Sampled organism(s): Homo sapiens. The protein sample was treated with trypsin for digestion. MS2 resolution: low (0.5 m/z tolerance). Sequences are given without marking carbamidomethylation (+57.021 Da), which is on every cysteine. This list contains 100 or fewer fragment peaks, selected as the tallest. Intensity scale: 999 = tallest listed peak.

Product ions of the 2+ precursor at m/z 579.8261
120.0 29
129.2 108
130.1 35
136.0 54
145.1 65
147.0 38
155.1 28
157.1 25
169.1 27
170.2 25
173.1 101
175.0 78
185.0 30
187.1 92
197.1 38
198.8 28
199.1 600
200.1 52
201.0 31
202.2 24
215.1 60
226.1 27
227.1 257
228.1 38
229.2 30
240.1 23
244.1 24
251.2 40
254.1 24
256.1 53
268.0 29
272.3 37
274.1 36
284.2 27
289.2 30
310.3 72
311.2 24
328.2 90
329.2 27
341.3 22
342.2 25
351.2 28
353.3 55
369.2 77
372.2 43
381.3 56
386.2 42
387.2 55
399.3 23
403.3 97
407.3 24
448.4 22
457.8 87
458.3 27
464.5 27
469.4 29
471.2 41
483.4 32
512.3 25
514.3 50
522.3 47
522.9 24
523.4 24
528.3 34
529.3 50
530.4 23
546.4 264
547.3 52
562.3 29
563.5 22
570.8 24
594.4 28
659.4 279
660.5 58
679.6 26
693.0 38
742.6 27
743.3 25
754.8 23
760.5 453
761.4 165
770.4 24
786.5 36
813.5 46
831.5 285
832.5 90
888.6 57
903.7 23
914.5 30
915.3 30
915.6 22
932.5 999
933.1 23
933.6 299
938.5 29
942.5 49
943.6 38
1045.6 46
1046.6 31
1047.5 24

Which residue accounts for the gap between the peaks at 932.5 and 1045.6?
Gap of 113.1 observed, consistent with residue mass 113.1 for leucine or isoleucine (L/I).

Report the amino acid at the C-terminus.
The residue is arginine (R).

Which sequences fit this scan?
ILTATIE(me)NNR (0.90)

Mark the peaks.
mz,ion
175.0,y1
199.1,a2
227.1,b2
289.2,y2
310.3,b3-H2O
328.2,b3
381.3,b4-H2O
399.3,b4
403.3,y3
457.8,y8-H2O 2+
528.3,y4-H2O
546.4,y4
547.3,y4 M+1
659.4,y5
660.5,y5 M+1
760.5,y6
761.4,y6 M+1
813.5,y7-H2O
831.5,y7
832.5,y7 M+1
914.5,y8-H2O
932.5,y8
1045.6,y9
1046.6,y9 M+1

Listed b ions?
b2, b3 and b4.

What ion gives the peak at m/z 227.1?
At m/z 227.1 the ion is b2, which denotes the first 2 residues (IL), charge 1+.

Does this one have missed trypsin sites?
Count: 0.